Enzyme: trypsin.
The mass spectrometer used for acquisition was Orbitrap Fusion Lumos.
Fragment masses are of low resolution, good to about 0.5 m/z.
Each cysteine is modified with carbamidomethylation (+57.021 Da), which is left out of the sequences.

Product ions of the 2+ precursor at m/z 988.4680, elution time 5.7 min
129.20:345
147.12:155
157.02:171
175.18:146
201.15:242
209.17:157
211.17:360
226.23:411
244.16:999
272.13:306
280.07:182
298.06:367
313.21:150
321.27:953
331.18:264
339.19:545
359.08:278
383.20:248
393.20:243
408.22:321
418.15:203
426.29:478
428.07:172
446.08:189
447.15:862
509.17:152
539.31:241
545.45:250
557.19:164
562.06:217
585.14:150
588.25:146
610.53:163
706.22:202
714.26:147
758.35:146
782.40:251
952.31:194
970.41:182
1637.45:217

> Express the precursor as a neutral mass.
Multiplying (m/z − 1.00728) by 2 gives a neutral mass of 1974.921 Da.

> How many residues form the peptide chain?
The peptide has 18 residues.

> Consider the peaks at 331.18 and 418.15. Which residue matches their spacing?
The gap amounts to 86.97; the matching residue is serine (S) at residue mass 87.03.

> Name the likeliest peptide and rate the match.
KPLSLAGDEETECQSSPK
Est. probability: 98%

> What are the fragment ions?
129.20 (y1-H2O), 147.12 (y1), 209.17 (b2-NH3), 226.23 (b2), 244.16 (y2), 313.21 (y3-H2O), 321.27 (b3-H2O), 331.18 (y3), 339.19 (b3), 408.22 (b4-H2O), 418.15 (y4), 426.29 (b4), 539.31 (b5), 610.53 (b6), 706.22 (y6), 782.40 (b8)

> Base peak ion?
The peak at m/z 244.16 belongs to y2, i.e. the last 2 residues (PK), charge 1+.

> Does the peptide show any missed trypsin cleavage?
No.

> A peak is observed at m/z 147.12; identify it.
The identity of the m/z 147.12 peak is y1: the last residue (K), charge 1+.

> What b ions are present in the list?
b2, b3, b4, b5, b6 and b8.